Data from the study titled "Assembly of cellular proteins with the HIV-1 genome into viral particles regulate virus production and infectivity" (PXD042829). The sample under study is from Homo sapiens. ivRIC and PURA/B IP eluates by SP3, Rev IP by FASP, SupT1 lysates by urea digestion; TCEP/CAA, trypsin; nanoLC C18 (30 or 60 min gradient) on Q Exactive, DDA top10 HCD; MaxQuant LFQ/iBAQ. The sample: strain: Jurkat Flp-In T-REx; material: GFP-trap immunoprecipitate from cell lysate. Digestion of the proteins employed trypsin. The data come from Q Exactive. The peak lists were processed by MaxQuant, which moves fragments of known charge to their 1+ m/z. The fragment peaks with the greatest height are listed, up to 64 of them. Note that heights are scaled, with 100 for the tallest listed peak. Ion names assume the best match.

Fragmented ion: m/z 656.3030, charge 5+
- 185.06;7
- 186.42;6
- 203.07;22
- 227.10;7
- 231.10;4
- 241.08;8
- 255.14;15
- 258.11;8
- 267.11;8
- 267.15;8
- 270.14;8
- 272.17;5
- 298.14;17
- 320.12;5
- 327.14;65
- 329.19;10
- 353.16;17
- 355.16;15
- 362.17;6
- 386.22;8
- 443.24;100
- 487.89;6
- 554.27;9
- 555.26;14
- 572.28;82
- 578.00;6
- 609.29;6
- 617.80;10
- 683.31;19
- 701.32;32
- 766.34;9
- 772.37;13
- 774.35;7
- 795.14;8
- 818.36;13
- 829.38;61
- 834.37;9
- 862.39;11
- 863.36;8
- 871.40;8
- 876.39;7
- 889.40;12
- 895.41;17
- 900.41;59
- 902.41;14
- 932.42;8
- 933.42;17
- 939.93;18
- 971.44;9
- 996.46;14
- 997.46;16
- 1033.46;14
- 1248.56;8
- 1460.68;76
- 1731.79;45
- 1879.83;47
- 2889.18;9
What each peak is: 272.17 (y2); 329.19 (y3); 386.22 (y4); 443.24 (y5); 572.28 (y6); 701.32 (y7); 772.37 (y8); 829.38 (y9); 900.41 (y10); 1460.68 (y15); 774.35 (y16^2); 1731.79 (y18); 203.07 (b2); 1248.56 (b11); 1033.46 (b19^2); 255.14 (y2-17); 554.27 (y6-18); 555.26 (y6-17); 683.31 (y7-18); 185.06 (b2-18); 298.14 (b3-18); 355.16 (b4-18); 996.46 (b9-18); 258.11 (GAE internal); 267.11 (EH internal); 320.12 (GDF internal); 997.46 (b9-18 13C)
Leading candidate: DSLGDFIEHYAQLGPSSPEQLAAGAEEGGGPR and a sodium ion in place of a proton (+21.982 Da), position not fixed by the fragments (very likely)